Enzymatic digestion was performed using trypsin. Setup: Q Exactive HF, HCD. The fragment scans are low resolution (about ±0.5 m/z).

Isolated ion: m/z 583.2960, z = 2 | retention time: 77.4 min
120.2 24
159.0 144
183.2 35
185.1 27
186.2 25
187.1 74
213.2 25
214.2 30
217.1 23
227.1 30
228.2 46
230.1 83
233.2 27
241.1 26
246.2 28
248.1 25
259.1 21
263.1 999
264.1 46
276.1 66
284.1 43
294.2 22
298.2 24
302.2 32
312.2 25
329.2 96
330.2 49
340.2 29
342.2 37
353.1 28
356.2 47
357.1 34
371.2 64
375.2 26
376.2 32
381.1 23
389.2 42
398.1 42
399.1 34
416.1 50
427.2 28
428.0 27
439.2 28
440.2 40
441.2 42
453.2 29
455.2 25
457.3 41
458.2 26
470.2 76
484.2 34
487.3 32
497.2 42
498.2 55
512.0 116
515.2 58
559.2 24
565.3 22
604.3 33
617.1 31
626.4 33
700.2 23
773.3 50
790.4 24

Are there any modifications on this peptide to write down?
No.

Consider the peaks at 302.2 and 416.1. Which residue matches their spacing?
Peak-to-peak difference 113.9; matches asparagine (N), residue mass 114.0.

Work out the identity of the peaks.
  159.0 a2
  187.1 b2
  263.1 y2
  284.1 b3-H2O
  302.2 b3
  376.2 y3
  398.1 b4-H2O
  416.1 b4
  497.2 b5-H2O
  498.2 b5-NH3
  515.2 b5
  790.4 b7

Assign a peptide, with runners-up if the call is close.
SVDNVQFLPF
Confidence in the match: 99%

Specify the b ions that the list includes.
b2, b3, b4, b5 and b7.

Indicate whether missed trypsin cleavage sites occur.
Count: 0.